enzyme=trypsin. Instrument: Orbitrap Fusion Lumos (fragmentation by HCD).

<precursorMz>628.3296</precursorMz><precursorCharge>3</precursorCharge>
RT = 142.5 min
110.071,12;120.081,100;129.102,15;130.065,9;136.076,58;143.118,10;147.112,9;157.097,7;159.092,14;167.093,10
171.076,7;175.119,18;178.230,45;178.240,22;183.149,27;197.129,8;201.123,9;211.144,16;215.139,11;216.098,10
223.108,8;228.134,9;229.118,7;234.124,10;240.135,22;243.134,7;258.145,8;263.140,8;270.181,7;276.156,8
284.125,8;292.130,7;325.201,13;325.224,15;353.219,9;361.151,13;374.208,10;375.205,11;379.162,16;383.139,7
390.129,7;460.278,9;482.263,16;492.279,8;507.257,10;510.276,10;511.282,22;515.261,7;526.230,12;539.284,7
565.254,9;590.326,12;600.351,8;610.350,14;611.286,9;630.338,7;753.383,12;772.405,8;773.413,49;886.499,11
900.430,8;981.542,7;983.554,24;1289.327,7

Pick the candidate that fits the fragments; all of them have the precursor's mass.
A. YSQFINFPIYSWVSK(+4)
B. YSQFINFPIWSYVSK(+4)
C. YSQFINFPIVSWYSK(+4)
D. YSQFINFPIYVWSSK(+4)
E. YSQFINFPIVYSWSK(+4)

D. Tally of matched b and y ions: 8 for A, 7 for B, 8 for C, 10 for D and 8 for E.

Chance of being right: 99%
Matched peaks: 120.081: immonium F, 136.076: immonium Y, 773.413: y6, 183.149: internal PI-CO, 983.554: y8, 511.282: y4, 379.162: b3, 211.144: internal PI, 159.092: immonium W, 610.350: y5, 361.151: b3-H2O, 325.201: y3, 526.230: b4, 375.205: internal FIN, 886.499: y7, 216.098: internal SQ, 374.208: internal PIY, 228.134: internal IN, 263.140: internal YV, 492.279: y8²⁺, 900.430: b7, 223.108: a2